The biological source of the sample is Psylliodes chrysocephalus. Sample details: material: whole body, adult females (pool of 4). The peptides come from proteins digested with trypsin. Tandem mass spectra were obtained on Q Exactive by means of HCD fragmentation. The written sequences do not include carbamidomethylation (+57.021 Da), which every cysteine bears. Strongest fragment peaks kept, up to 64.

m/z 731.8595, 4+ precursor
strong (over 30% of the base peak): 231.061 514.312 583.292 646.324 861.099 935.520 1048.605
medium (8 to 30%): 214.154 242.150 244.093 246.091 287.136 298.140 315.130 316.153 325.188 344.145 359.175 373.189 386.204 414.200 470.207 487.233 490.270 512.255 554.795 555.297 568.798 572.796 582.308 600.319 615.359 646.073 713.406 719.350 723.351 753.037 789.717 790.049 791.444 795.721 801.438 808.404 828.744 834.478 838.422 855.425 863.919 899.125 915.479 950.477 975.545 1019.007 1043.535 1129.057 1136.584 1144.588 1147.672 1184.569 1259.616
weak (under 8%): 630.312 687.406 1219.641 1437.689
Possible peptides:
#1 N[Deamidated]DLPVQGYHGVQGLWDTQNWTPNKR [95%]
Modified residues: deamidation on N1
Chemical formula: C130H190N38O40
Cleavages seen: 16 of 24
Protein's organism: Psylliodes chrysocephalus
Neutral mass: 2923.409 Da
Identified fragments:
514.312,y(4)
615.359,y(5)
801.438,y(6)
915.479,y(7)
1043.535,y(8)
1144.588,y(9)
572.796,y(9)^2
1259.616,y(10)
630.312,y(10)^2
723.351,y(11)^2
808.404,y(13)^2
950.477,y(16)^2
1019.007,y(17)^2
1129.057,y(19)^2
753.037,y(19)^3
795.721,y(20)^3
828.744,y(21)^3
861.099,y(22)^3
646.073,y(22)^4
231.061,b(2)
344.145,b(3)
863.919,y(14)-17^2
1184.569,y(20)-17^2
316.153,a(3)
325.188,int(PVQ)
646.324,y(22)^4 iso1